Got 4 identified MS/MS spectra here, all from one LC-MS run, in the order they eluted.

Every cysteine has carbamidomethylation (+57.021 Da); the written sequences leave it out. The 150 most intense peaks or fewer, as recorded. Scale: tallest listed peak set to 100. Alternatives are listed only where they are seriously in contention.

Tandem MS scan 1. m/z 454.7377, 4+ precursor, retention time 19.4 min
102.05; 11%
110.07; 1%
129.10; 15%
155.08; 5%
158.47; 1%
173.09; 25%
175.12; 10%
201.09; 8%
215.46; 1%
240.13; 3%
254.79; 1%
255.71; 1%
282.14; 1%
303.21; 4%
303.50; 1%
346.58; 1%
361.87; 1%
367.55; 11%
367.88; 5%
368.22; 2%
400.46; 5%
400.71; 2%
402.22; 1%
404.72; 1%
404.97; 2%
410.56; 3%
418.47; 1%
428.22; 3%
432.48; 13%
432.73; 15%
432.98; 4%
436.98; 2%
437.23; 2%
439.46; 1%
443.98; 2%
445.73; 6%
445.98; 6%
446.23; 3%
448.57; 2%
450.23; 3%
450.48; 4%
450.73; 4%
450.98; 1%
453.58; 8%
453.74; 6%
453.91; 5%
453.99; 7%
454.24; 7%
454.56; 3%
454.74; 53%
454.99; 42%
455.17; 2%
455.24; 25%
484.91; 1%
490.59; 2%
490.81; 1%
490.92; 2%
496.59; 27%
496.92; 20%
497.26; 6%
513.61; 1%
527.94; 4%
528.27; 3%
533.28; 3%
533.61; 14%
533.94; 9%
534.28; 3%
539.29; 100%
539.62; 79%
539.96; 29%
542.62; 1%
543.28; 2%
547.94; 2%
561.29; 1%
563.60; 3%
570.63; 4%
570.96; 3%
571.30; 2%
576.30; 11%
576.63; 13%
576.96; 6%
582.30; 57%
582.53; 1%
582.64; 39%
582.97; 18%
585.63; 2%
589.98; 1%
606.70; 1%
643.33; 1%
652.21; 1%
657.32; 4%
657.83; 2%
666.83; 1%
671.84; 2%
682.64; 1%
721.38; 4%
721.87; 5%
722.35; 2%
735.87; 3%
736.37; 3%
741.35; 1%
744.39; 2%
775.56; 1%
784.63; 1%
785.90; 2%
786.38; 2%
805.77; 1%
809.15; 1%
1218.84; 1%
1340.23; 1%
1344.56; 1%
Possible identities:
#1 AEKEEENRRLEEKR	99%
Calculated monoisotopic mass: 1814.9235 Da
Fragment assignments:
  102.05 imm(E)
  173.09 a2
  175.12 y1
  201.09 b2
  303.21 y2
  367.55 y8³⁺
  367.88 y8³⁺ 13C
  368.22 y8³⁺ 13C2
  410.56 y9³⁺
  450.23 precursor-H2O⁴⁺
  450.48 precursor-NH3⁴⁺
  450.73 precursor-NH3⁴⁺ 13C
  450.98 precursor-NH3⁴⁺ 13C2
  454.74 precursor⁴⁺
  454.99 precursor⁴⁺ 13C
  455.24 precursor⁴⁺ 13C2
  496.59 y11³⁺
  496.92 y11³⁺ 13C
  497.26 y11³⁺ 13C2
  528.27 int RLEE
  539.29 y12³⁺
  539.62 y12³⁺ 13C
  539.96 y12³⁺ 13C2
  543.28 y4-H2O
  582.30 y13³⁺
  582.64 y13³⁺ 13C
  582.97 y13³⁺ 13C2
  735.87 y11-NH3²⁺
  736.37 y11-NH3²⁺ 13C

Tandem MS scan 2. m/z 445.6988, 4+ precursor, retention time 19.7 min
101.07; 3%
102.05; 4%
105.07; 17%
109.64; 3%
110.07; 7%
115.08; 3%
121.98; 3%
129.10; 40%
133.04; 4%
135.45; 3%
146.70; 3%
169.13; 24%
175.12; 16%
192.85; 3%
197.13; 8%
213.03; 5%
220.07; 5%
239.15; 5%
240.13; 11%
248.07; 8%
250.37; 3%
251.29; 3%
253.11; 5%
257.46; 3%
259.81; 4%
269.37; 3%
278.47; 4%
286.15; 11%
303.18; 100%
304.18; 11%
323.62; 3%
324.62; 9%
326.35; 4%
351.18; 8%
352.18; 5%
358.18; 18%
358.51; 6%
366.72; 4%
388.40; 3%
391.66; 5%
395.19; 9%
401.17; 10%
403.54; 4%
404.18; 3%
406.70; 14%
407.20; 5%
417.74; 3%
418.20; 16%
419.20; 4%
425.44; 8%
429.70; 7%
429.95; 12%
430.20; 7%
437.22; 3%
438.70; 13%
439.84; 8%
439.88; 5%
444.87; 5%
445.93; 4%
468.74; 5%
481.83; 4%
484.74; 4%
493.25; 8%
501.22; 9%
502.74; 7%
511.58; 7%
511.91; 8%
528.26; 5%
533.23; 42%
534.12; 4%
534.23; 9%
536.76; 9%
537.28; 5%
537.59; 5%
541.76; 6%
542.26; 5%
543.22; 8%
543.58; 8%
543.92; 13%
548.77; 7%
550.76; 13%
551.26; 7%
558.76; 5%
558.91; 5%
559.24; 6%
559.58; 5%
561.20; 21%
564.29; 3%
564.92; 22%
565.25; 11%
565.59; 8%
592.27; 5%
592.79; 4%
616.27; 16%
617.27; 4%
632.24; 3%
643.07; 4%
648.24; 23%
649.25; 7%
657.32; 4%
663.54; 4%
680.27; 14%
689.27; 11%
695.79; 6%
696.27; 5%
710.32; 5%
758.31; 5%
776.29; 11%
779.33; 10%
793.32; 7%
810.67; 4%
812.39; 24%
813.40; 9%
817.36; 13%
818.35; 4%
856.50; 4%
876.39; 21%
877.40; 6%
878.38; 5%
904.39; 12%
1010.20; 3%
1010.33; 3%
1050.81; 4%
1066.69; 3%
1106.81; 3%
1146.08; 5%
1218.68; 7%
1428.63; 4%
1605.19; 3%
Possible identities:
#1 SCREDQKPVM(+15.99)DDQR	99%
Calculated monoisotopic mass: 1778.7676 Da
Fragment assignments:
  101.07 imm(Q)
  102.05 imm(E)
  133.04 imm(C(cam))
  169.13 int PV-CO
  175.12 y1
  197.13 int PV
  220.07 a2
  248.07 b2
  286.15 y2-NH3
  303.18 y2
  304.18 y2 13C
  324.62 b5²⁺
  401.17 y3-NH3
  404.18 b3
  406.70 y7-CH4SO²⁺
  407.20 y7-CH4SO²⁺ 13C
  418.20 y3
  429.70 y7-H2O²⁺
  430.20 y7-H2O²⁺ 13C
  438.70 y7²⁺
  501.22 b8²⁺
  502.74 y8²⁺
  511.58 y12³⁺
  511.91 y12³⁺ 13C
  533.23 y4
  534.23 y4 13C
  541.76 b9-H2O²⁺
  542.26 b9-H2O²⁺ 13C
  550.76 b9²⁺
  561.20 int CRED
  564.92 y13³⁺
  565.25 y13³⁺ 13C
  565.59 y13³⁺ 13C2
  616.27 y5-CH4SO
  617.27 y5-CH4SO 13C
  648.24 b5
  649.25 b5 13C
  680.27 y5
  776.29 b6
  779.33 y6
  812.39 y7-CH4SO
  876.39 y7
  904.39 b7

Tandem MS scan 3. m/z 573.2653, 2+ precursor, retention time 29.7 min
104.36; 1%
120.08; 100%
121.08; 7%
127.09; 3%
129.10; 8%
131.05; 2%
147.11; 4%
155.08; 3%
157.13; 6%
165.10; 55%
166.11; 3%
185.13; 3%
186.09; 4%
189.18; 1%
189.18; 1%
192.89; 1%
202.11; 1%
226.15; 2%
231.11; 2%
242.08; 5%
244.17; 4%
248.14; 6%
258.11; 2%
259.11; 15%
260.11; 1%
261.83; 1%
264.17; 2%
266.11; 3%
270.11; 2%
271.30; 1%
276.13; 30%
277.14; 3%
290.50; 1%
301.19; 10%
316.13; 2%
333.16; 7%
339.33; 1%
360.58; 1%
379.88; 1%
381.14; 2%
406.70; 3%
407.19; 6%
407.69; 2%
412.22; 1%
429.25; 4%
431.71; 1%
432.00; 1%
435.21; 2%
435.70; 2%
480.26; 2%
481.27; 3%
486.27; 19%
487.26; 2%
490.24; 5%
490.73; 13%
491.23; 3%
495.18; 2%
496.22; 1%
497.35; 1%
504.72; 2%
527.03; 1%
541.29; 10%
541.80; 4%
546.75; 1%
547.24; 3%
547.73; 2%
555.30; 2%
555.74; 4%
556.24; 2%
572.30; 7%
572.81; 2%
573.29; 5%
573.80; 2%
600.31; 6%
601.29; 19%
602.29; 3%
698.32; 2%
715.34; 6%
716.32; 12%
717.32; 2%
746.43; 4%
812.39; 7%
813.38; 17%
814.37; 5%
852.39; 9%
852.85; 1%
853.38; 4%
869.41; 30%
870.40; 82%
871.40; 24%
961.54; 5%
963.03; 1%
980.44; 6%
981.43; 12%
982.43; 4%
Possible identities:
#1 FQGPDN(+0.98)GQGPK	99%
Calculated monoisotopic mass: 1144.5149 Da
Fragment assignments:
  120.08 imm(F)
  121.08 imm(F) 13C
  127.09 int GP-CO
  129.10 y1-H2O
  147.11 y1
  155.08 int GP
  186.09 int QG
  226.15 y2-H2O
  244.17 y2
  248.14 a2
  259.11 b2-NH3
  260.11 b2-NH3 13C
  270.11 int GPD
  276.13 b2
  277.14 b2 13C
  301.19 y3
  316.13 b3-NH3
  333.16 b3
  407.19 y8²⁺
  407.69 y8²⁺ 13C
  412.22 y4-NH3
  429.25 y4
  435.70 y9²⁺
  486.27 y5
  490.73 y10-H2O²⁺
  491.23 y10-H2O²⁺ 13C
  601.29 y6
  602.29 y6 13C
  716.32 y7
  717.32 y7 13C
  813.38 y8
  814.37 y8 13C
  852.39 y9-H2O
  870.40 y9
  871.40 y9 13C
  980.44 y10-H2O
  981.43 y10-NH3
  982.43 y10-NH3 13C

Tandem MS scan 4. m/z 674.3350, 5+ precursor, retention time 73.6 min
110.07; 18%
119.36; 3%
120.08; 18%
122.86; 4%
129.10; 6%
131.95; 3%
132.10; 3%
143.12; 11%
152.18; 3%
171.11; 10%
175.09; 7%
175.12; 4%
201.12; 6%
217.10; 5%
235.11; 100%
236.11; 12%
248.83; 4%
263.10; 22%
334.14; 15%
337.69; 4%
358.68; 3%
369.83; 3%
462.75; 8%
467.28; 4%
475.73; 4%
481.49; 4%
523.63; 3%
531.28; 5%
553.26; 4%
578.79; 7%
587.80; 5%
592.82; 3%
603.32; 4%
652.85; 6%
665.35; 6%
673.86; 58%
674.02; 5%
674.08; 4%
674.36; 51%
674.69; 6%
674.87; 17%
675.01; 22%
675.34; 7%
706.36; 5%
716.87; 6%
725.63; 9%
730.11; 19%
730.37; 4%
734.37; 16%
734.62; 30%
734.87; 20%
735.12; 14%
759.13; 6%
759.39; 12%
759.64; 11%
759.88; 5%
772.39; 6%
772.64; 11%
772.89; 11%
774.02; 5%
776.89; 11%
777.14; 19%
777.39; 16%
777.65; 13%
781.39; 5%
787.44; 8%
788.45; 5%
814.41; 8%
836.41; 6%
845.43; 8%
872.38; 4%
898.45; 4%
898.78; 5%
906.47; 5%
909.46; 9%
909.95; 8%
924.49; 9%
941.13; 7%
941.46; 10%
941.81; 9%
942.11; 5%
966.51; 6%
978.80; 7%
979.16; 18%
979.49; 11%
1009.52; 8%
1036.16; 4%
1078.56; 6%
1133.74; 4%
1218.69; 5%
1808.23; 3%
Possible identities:
#1 DFAVLEDHTLAHSLQEQEIEHHLASNVQR as its M+1 isotope	90%
Calculated monoisotopic mass: 3365.6389 Da
Fragment assignments:
  110.07 imm(H)
  120.08 imm(F)
  143.12 int AV-CO
  171.11 int AV
  175.12 y1
  201.12 int SL
  235.11 a2
  236.11 a2 13C
  263.10 b2
  334.14 b3
  337.69 y6²⁺
  462.75 y8²⁺
  531.28 y9²⁺
  603.32 y5
  716.87 y12²⁺
  772.39 y13-NH3²⁺
  772.89 y13-NH3²⁺ 13C
  787.44 y7
  836.41 y14-H2O²⁺
  845.43 y14²⁺
  898.45 b23³⁺
  898.78 b23³⁺ 13C
  906.47 y8-H2O
  909.46 y15²⁺
  909.95 y15²⁺ 13C
  924.49 y8
  941.13 y24³⁺
  941.46 y24³⁺ 13C
  1009.52 y17²⁺

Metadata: Sample from Homo sapiens. Proteolysis was carried out with trypsin. Fragmentation | HCD.